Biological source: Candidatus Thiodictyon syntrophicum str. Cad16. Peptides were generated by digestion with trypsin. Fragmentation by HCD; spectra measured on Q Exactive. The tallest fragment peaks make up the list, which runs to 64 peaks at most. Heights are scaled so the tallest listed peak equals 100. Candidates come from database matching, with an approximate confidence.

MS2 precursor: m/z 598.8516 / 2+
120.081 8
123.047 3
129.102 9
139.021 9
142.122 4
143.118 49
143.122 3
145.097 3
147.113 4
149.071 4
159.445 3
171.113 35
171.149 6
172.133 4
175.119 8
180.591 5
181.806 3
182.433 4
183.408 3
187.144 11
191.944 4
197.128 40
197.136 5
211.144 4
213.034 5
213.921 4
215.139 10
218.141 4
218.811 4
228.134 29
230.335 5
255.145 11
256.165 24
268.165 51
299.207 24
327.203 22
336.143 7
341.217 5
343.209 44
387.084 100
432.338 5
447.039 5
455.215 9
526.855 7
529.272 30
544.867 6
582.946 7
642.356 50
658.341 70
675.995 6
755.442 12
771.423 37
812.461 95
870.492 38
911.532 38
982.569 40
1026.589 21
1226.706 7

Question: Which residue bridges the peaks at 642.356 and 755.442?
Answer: Gap of 113.086 observed, consistent with residue mass 113.084 for leucine or isoleucine (L/I).

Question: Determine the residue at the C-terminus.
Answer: It is arginine (R).

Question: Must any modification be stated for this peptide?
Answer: No, nothing to report.

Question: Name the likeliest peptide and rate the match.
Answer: ITAVGLLADAPR (99%)

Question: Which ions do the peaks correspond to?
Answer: y1 (175.119), y3 (343.209), y5 (529.272), y6 (642.356), y7 (755.442), y8 (812.461), y9 (911.532), y10 (982.569), b2 (215.139), y2-NH3 (255.145), b2-H2O (197.128), b3-H2O (268.165), a2 (187.144), int. AV-CO (143.118), int. AV (171.113), int. AVG (228.134), int. AVGL (341.217)

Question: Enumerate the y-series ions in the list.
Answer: y1, y3, y5, y6, y7, y8, y9 and y10.